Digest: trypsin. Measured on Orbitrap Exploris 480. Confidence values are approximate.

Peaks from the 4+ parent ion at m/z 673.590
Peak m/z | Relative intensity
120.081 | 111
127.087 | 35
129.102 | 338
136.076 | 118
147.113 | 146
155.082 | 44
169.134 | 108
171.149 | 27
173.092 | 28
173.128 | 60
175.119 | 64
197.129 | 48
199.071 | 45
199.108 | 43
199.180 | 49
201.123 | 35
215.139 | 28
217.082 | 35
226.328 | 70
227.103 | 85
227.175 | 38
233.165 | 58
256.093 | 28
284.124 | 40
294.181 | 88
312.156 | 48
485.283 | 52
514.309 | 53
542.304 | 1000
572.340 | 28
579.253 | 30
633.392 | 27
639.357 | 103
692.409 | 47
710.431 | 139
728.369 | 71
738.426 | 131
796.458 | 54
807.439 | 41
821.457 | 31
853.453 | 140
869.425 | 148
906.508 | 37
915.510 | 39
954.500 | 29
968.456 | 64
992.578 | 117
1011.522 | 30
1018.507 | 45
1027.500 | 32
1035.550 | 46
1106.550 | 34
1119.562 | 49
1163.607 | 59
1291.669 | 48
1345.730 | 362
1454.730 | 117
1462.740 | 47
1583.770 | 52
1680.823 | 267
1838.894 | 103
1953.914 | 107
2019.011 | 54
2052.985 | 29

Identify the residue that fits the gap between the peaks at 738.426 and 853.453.
The observed gap, 115.027, agrees with the residue mass of aspartate (D), 115.027.

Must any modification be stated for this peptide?
No, none.

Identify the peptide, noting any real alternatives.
{"RLASGGPVDTGPEYQQEVDRELFK": "almost certain"}

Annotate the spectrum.
542.304 is b6; 129.102 is y1-H2O; 1680.823 is y13; 869.425 is y14 2+; 147.113 is y1; 853.453 is b9; 710.431 is a8; 738.426 is b8; 136.076 is imm Y; 1454.730 is y11; 120.081 is imm F; 169.134 is internal PV-CO; 1953.914 is y16; 1838.894 is y15; 639.357 is b7; 294.181 is y2; 227.103 is internal PE; 968.456 is y16-H2O 2+; 1163.607 is y9; 514.309 is a6; 485.283 is b5; 1583.770 is y12; 312.156 is internal PVD; 1291.669 is y10; 197.129 is internal PV; 692.409 is y5; 1035.550 is y8; 199.071 is internal DT-H2O; 155.082 is internal GP; 199.108 is internal PE-CO; 807.439 is y6; 284.124 is internal GPE; 906.508 is y7; 127.087 is b2-NH3 2+; 217.082 is internal DT; 1011.522 is b11; 954.500 is b10; 2052.985 is y17